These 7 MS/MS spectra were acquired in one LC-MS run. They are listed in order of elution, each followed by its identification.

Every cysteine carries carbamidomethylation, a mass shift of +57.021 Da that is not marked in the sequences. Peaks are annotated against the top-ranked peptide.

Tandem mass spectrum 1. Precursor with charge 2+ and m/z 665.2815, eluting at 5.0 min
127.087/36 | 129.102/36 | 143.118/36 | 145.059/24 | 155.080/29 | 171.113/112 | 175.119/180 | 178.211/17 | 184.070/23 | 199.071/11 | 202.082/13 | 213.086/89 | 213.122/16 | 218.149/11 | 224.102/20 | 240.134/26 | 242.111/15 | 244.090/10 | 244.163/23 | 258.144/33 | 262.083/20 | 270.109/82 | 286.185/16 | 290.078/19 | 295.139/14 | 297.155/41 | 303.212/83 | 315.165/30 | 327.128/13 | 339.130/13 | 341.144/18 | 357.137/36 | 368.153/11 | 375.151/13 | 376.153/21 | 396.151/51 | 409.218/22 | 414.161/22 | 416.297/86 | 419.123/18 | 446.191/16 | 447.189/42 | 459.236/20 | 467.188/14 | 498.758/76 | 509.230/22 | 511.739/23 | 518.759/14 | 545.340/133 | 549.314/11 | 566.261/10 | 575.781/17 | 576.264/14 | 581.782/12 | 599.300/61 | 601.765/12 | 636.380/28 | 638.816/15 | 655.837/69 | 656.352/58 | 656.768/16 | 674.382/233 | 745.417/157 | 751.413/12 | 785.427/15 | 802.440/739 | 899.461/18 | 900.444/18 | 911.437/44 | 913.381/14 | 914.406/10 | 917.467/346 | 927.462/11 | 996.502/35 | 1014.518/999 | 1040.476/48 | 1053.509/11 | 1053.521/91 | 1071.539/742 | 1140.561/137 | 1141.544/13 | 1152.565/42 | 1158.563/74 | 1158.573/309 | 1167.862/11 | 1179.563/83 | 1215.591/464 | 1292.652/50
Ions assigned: 175.119 -> y1; 409.218 -> y3; 636.380 -> y5; 751.413 -> y6; 911.437 -> y7; 1040.476 -> y8; 290.078 -> b2; 419.123 -> b3; 511.739 -> y8-H2O 2+; 576.264 -> y9-H2O 2+; 262.083 -> a2; 656.768 -> p-NH3 2+
Best match: CEECDKVFSR
Match confidence: fairly high, 90%
Alternatives: none in contention
Modifications: only the fixed ones
Formula: C53H84N16O20S2
Bonds covered: 6 of 9
Neutral mass: 1328.548 Da

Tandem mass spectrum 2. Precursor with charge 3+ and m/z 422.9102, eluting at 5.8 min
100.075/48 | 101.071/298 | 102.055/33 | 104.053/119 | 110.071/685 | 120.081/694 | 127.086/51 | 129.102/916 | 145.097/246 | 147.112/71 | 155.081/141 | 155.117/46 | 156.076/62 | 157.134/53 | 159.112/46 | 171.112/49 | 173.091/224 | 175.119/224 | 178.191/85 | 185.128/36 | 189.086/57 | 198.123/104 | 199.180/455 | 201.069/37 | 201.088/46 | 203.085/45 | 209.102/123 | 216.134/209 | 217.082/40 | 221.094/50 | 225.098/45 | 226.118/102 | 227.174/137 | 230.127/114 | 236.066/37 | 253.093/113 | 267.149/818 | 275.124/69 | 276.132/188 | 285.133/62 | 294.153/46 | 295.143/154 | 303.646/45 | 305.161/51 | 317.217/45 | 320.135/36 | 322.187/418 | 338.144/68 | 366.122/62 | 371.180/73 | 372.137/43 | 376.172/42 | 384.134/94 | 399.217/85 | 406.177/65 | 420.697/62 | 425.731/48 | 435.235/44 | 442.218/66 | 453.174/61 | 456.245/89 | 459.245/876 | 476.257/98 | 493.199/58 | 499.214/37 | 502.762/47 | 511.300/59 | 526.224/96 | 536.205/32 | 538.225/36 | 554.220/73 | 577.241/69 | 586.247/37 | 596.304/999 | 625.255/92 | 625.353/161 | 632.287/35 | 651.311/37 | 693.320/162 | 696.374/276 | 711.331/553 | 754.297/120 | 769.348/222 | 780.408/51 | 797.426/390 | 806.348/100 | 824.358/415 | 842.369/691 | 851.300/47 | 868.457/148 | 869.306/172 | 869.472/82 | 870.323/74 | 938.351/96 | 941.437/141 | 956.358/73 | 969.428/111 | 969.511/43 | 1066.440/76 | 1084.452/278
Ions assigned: 147.112 -> y1; 317.217 -> y3; 159.112 -> y3 2+; 511.300 -> y5; 696.374 -> y7; 797.426 -> y8; 399.217 -> y8 2+; 868.457 -> y9; 969.511 -> y10; 227.174 -> b2; 129.102 -> y1-H2O; 780.408 -> y8-NH3; 425.731 -> y9-H2O 2+; 476.257 -> y10-H2O 2+; 199.180 -> a2; 110.071 -> immonium H
Best match: LLATATANGHGLK
Match confidence: high, 99%
Alternatives: none in contention
Modifications: none
Formula: C55H95N17O17
Bonds covered: 8 of 12
Neutral mass: 1265.709 Da

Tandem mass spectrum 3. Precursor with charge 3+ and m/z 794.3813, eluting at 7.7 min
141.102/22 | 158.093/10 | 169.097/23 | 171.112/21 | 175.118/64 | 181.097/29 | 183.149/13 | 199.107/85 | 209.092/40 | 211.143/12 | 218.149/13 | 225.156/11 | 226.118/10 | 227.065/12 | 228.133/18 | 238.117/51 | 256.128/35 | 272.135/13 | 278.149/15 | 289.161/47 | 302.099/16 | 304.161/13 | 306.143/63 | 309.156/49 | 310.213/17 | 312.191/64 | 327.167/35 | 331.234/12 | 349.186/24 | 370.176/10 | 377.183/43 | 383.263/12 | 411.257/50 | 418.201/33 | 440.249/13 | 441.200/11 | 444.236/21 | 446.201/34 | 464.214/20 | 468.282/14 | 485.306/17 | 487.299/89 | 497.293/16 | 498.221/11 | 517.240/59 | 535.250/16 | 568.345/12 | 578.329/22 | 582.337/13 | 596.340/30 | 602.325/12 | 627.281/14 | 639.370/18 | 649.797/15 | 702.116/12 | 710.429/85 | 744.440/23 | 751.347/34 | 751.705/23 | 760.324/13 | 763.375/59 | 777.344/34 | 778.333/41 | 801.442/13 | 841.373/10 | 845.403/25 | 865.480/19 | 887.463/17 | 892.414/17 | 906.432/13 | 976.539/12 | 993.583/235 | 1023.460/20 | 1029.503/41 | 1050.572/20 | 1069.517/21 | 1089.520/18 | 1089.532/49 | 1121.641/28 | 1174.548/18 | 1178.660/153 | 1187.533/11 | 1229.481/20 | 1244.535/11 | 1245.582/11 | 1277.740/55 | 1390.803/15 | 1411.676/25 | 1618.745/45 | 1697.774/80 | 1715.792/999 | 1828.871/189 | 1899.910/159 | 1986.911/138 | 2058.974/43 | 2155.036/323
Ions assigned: 175.118 -> y1; 487.299 -> y5; 602.325 -> y6; 887.463 -> y8; 444.236 -> y8 2+; 1089.532 -> y10; 1618.745 -> y16; 1715.792 -> y17; 1828.871 -> y18; 1899.910 -> y19; 1029.503 -> y21 2+; 2155.036 -> y22; 158.093 -> y1-NH3; 1187.533 -> y11-NH3; 1697.774 -> y17-H2O; 906.432 -> y18-NH3 2+; 1069.517 -> y22-NH3 2+; 209.092 -> b2-H2O; 306.143 -> b3-H2O; 377.183 -> b4-H2O; 464.214 -> b5-H2O; 535.250 -> b6-H2O; 1089.520 -> b12-NH3; 199.107 -> a2; 141.102 -> internal-PA-CO; 169.097 -> internal-PA; 171.112 -> internal-AV; 183.149 -> internal-LP-CO; 211.143 -> internal-LP; 238.117 -> internal-PAS-H2O; 256.128 -> internal-PAS; 272.135 -> internal-DR; 327.167 -> internal-PASA; 440.249 -> internal-PASAL
Best match: EPPASALPGSQAADSDREDAAVAR
Match confidence: high, 99%
Alternatives: none in contention
Modifications: none
Formula: C97H157N31O39
Bonds covered: 11 of 23
Neutral mass: 2380.122 Da

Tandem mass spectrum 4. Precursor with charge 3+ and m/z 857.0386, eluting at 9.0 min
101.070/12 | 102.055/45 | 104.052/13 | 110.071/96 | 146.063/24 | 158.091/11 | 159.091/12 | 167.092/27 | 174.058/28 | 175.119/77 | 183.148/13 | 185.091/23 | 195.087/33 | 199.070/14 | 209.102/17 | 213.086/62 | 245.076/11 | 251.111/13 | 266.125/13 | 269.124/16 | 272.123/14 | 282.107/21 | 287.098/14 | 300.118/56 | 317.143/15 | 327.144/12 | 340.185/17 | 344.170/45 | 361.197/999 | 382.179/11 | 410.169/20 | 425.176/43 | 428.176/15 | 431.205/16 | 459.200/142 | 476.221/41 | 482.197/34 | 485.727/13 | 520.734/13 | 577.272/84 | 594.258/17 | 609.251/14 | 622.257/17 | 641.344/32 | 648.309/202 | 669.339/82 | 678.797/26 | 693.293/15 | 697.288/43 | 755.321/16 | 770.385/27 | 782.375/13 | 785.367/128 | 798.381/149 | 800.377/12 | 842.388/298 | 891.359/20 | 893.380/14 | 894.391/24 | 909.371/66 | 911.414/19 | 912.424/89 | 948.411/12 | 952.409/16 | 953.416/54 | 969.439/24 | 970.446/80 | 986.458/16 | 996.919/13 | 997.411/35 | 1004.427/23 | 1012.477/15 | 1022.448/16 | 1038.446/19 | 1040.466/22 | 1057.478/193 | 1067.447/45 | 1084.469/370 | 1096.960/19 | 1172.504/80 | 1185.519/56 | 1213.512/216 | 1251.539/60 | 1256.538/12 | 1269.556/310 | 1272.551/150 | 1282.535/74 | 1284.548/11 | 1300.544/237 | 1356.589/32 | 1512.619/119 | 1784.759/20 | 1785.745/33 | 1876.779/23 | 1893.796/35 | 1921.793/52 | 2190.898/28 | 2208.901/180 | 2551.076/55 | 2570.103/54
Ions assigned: 175.119 -> y1; 361.197 -> y2; 476.221 -> y3; 577.272 -> y4; 648.309 -> y5; 785.367 -> y6; 842.388 -> y7; 970.446 -> y8; 485.727 -> y8 2+; 1057.478 -> y9; 1172.504 -> y10; 1269.556 -> y11; 1356.589 -> y12; 678.797 -> y12 2+; 174.058 -> b1; 459.200 -> b3; 669.339 -> b5; 798.381 -> b6; 912.424 -> b7; 969.439 -> b8; 1084.469 -> b9; 1213.512 -> b10; 1300.544 -> b11; 1512.619 -> b13; 1921.793 -> b17; 996.919 -> b18 2+; 2208.901 -> b20; 158.091 -> y1-NH3; 344.170 -> y2-NH3; 953.416 -> y8-NH3; 520.734 -> y9-NH3 2+; 1251.539 -> y11-H2O; 952.409 -> b8-NH3; 1067.447 -> b9-NH3; 1282.535 -> b11-H2O; 1038.446 -> b19-H2O 2+; 2190.898 -> b20-H2O; 146.063 -> a1; 431.205 -> a3; 641.344 -> a5; 770.385 -> a6; 1185.519 -> a10; 1272.551 -> a11; 1893.796 -> a17; 167.092 -> internal-GH-CO; 185.091 -> internal-SP; 195.087 -> internal-GH; 209.102 -> internal-HA; 213.086 -> internal-PD; 245.076 -> internal-DE; 266.125 -> internal-GHA; 282.107 -> internal-SPD-H2O; 287.098 -> internal-NGD; 300.118 -> internal-SPD; 340.185 -> internal-PLE; 425.176 -> internal-HATD; 428.176 -> internal-PDSQ; 622.257 -> internal-PDSQGH; 101.070 -> immonium Q; 102.055 -> immonium E; 104.052 -> immonium M; 110.071 -> immonium H; 159.091 -> immonium W
Best match: (ac)-MERPLENGDESPDSQGHATDWR
Match confidence: high, 99%
Alternatives: none in contention
Modifications: acetylation on the N-terminus
Formula: C105H157N33O41S
Bonds covered: 19 of 21
Neutral mass: 2568.094 Da

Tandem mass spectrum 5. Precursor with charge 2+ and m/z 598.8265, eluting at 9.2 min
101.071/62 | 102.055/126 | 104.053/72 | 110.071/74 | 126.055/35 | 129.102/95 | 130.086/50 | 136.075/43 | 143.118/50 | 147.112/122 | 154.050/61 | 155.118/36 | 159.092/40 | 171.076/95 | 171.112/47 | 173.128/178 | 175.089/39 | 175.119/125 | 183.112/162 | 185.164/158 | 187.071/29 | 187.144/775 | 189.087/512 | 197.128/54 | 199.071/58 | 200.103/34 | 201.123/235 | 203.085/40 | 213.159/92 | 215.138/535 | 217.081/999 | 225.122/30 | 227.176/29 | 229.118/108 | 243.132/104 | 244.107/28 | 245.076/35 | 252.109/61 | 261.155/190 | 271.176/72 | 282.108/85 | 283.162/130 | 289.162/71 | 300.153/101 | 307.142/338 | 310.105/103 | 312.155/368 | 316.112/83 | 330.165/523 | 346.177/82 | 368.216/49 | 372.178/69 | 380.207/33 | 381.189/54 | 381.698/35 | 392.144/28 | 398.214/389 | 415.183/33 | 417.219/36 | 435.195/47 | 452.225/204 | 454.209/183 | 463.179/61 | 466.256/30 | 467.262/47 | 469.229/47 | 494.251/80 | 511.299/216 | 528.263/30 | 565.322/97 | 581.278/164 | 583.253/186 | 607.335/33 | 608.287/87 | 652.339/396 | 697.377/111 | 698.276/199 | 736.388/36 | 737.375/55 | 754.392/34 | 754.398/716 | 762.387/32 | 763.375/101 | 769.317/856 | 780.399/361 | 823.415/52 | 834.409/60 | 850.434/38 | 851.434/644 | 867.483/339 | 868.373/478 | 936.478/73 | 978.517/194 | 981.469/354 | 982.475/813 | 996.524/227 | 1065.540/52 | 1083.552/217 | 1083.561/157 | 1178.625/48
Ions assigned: 147.112 -> y1; 261.155 -> y2; 398.214 -> y3; 511.299 -> y4; 697.377 -> y5; 754.398 -> y6; 867.483 -> y7; 996.524 -> y8; 1083.561 -> y9; 201.123 -> b2; 330.165 -> b3; 129.102 -> y1-H2O; 130.086 -> y1-NH3; 380.207 -> y3-H2O; 381.189 -> y3-NH3; 737.375 -> y6-NH3; 978.517 -> y8-H2O; 1065.540 -> y9-H2O; 183.112 -> b2-H2O; 312.155 -> b3-H2O; 173.128 -> a2; 300.153 -> internal-ELG; 494.251 -> internal-GWLH; 102.055 -> immonium E; 110.071 -> immonium H; 159.092 -> immonium W
Best match: LSELGWLHNK
Match confidence: high, 99%
Alternatives: none in contention
Modifications: none
Formula: C55H85N15O15
Bonds covered: 9 of 9
Neutral mass: 1195.638 Da

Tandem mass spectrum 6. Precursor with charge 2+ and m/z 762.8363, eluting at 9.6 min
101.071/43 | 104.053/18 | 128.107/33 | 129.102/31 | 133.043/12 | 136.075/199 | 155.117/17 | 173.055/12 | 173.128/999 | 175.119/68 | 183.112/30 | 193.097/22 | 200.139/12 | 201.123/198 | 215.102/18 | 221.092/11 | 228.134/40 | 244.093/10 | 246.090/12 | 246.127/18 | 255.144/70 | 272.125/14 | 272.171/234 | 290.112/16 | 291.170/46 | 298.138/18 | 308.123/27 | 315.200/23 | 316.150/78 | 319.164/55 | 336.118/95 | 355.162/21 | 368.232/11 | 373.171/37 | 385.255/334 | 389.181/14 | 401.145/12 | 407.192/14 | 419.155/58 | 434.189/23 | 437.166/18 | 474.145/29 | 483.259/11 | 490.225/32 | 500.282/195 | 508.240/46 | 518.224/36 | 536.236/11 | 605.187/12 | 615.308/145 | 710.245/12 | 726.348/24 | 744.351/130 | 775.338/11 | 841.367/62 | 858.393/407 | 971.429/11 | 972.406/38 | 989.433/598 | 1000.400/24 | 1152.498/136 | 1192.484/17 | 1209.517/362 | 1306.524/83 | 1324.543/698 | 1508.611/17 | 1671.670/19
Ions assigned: 175.119 -> y1; 272.171 -> y2; 385.255 -> y3; 500.282 -> y4; 615.308 -> y5; 744.351 -> y6; 858.393 -> y7; 989.433 -> y8; 1152.498 -> y9; 1209.517 -> y10; 1324.543 -> y11; 201.123 -> b2; 316.150 -> b3; 373.171 -> b4; 536.236 -> b5; 255.144 -> y2-NH3; 368.232 -> y3-NH3; 483.259 -> y4-NH3; 841.367 -> y7-NH3; 971.429 -> y8-H2O; 972.406 -> y8-NH3; 1192.484 -> y10-NH3; 1306.524 -> y11-H2O; 183.112 -> b2-H2O; 298.138 -> b3-H2O; 355.162 -> b4-H2O; 518.224 -> b5-H2O; 173.128 -> a2; 508.240 -> a5; 173.055 -> internal-DG; 193.097 -> internal-GY-CO; 215.102 -> internal-VD; 221.092 -> internal-GY; 244.093 -> internal-NE; 246.090 -> internal-MN; 272.125 -> internal-VDG; 336.118 -> internal-DGY; 474.145 -> internal-NEDD; 104.053 -> immonium M; 136.075 -> immonium Y
Best match: TVDGYMNEDDLPR
Match confidence: high, 99%
Alternatives: none in contention
Modifications: none
Formula: C63H97N17O25S
Bonds covered: 11 of 12
Neutral mass: 1523.658 Da

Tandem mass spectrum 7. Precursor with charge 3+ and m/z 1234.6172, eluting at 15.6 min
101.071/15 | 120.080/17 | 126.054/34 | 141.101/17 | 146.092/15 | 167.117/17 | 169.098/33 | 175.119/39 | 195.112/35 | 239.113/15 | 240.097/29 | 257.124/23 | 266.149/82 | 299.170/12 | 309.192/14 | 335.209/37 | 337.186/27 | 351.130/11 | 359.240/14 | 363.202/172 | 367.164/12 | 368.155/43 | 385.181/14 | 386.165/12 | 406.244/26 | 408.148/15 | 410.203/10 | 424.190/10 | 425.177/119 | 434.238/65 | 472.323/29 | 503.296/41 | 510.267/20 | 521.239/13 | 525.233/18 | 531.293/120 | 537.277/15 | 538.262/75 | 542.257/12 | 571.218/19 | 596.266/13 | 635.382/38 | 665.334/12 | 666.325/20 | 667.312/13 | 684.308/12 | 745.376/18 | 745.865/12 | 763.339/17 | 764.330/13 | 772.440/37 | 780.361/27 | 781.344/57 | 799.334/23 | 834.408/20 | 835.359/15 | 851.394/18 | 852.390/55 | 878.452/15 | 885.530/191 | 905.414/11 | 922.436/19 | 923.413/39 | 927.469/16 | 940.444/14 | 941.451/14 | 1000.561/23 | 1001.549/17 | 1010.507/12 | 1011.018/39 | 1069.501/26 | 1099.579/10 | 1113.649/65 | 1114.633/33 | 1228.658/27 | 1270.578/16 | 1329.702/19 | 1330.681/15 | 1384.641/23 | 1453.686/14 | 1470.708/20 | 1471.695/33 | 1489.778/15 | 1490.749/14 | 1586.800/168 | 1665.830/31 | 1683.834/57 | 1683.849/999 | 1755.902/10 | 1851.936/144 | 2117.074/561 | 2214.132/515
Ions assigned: 175.119 -> y1; 359.240 -> y3; 472.323 -> y4; 635.382 -> y5; 772.440 -> y6; 885.530 -> y7; 1000.561 -> y8; 1113.649 -> y9; 1228.658 -> y10; 1329.702 -> y11; 745.376 -> y12 2+; 1586.800 -> y13; 1683.849 -> y14; 1851.936 -> y16; 1010.507 -> y18 2+; 2117.074 -> y19; 2214.132 -> y20; 257.124 -> b2; 385.181 -> b3; 940.444 -> b9; 1665.830 -> y14-H2O; 239.113 -> b2-H2O; 240.097 -> b2-NH3; 368.155 -> b3-NH3; 424.190 -> b4-H2O; 425.177 -> b4-NH3; 537.277 -> b5-H2O; 538.262 -> b5-NH3; 665.334 -> b6-H2O; 666.325 -> b6-NH3; 780.361 -> b7-H2O; 781.344 -> b7-NH3; 851.394 -> b8-H2O; 852.390 -> b8-NH3; 922.436 -> b9-H2O; 923.413 -> b9-NH3; 1069.501 -> b10-H2O; 1270.578 -> b12-H2O; 1384.641 -> b13-NH3; 1470.708 -> b14-H2O; 1471.695 -> b14-NH3; 101.071 -> a1; 141.101 -> internal-PA-CO; 167.117 -> internal-PP-CO; 169.098 -> internal-PA; 195.112 -> internal-PP; 266.149 -> internal-PPA; 299.170 -> internal-QGL; 337.186 -> internal-PAPA; 363.202 -> internal-PPPA; 386.165 -> internal-QDAA; 434.238 -> internal-PPAPA; 531.293 -> internal-PPPAPA; 571.218 -> internal-PPCTD; 120.080 -> immonium F; 941.451 -> b9 iso1
Best match: QQQGLQDAAFSNLSPPPAPAPPCTDLDLHYLALR
Match confidence: high, 99%
Alternatives: none in contention
Modifications: only the fixed ones
Formula: C164H253N45O51S
Bonds covered: 20 of 33
Neutral mass: 3700.830 Da

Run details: Proteolytic enzyme: trypsin. Data acquired on Orbitrap Fusion Lumos.